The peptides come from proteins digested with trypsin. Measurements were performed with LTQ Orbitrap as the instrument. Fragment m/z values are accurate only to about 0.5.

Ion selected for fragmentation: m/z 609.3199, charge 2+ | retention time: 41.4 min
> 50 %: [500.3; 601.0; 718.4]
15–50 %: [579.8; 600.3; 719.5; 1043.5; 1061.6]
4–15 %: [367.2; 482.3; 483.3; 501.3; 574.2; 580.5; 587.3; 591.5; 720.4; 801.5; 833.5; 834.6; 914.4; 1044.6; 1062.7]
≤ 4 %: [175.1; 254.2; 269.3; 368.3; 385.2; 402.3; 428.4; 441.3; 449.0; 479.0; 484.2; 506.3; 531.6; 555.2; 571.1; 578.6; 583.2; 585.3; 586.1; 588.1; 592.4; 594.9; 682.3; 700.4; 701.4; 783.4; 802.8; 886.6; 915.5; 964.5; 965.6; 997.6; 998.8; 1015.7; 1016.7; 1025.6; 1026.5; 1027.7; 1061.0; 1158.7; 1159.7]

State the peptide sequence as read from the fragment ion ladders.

Precursor at m/z 609.3199 and 2+, hence neutral mass 1216.625 Da.

y-ion ladder, read starting at the C-terminus, from H2O plus a proton (19.018):
y1 175.1: +156.1 = R
y? 718.4: +543.3 = unidentified residues
y? 833.5: +115.1 = D
y? 1061.6: +228.1 = a gap that could be D + L/I, or E + V, or M + P, or N + N
The gap from the last y ion to the whole peptide (MH+) is 156.0, which corresponds to R

From a start of one proton (1.007), the b ions read from the N-terminal end:
b2 254.2: +253.2 = a gap that could be P + R
b3 385.2: +131.0 = M
b4 500.3: +115.1 = D
b? 801.5: +301.2 = a gap that could be D + W
b? 914.4: +112.9 = L/I
b? 1043.5: +129.1 = E
What is left from the last b ion to MH+ less water: 156.1 = R

From b 254.2, y 1061.6 and the neutral mass: 97.2 = P

Reading, N- to C-terminus: RPMD[301.2]LER (unresolved stretches are given as masses). Any L could be I.

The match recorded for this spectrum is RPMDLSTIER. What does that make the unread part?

The gap of 301.2 is LST, calculated 301.164.
The whole peptide comes to 1216.623 Da, against 1216.625 measured.

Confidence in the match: 99%
Assigned peaks:
175.1,y1
254.2,b2
367.2,b3-H2O
385.2,b3
482.3,b4-H2O
483.3,b4-NH3
484.2,b4-NH3 iso1
500.3,b4
587.3,y5-H2O
588.1,y5-H2O iso1
600.3,p-H2O²⁺
682.3,b6-H2O
718.4,y6
719.5,y6 iso1
783.4,b7-H2O
801.5,b7
833.5,y7
834.6,y7 iso1
914.4,b8
915.5,b8 iso1
1025.6,b9-H2O
1043.5,b9
1061.6,y9
1062.7,y9 iso1